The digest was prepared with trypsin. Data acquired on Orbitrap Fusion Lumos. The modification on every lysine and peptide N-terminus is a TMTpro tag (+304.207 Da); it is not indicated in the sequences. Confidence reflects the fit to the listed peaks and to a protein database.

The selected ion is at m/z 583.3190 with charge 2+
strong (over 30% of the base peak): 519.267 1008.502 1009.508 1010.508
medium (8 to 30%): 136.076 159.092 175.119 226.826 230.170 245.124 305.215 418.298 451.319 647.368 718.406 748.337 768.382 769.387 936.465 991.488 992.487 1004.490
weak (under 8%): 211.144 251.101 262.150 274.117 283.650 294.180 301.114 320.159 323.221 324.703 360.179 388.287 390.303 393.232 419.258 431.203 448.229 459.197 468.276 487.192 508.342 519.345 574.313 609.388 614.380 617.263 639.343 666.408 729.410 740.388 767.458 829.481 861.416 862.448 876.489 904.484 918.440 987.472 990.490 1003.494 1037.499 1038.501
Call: LGGDAWSR
Conf.: 98%
PTMs: only the fixed ones
Elemental formula: C45[13C]7H81N13[15N]2O15
Precursor error: +1.9 ppm
Share of listed intensity explained: 33%
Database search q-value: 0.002
Measured neutral mass: 1164.623 Da
Labelled peaks: 159.092 imm. W; 175.119 y1; 245.124 y2-NH3; 262.150 y2; 301.114 int(GGDA); 305.215 cleaved tag; 390.303 a1; 418.298 b1; 431.203 y3-NH3; 448.229 y3; 519.267 y4; 574.313 p-H2O++; 617.263 y5-NH3; 647.368 b4; 718.406 b5; 748.337 y7; 876.489 a6; 904.484 b6
Likely interfering peptide: YNGEPLTGTGK (3+, m/z 582.33): 451.319 y1; 508.342 y2; 609.388 y3; 639.343 b3; 666.408 y4; 767.458 y5; 768.382 b4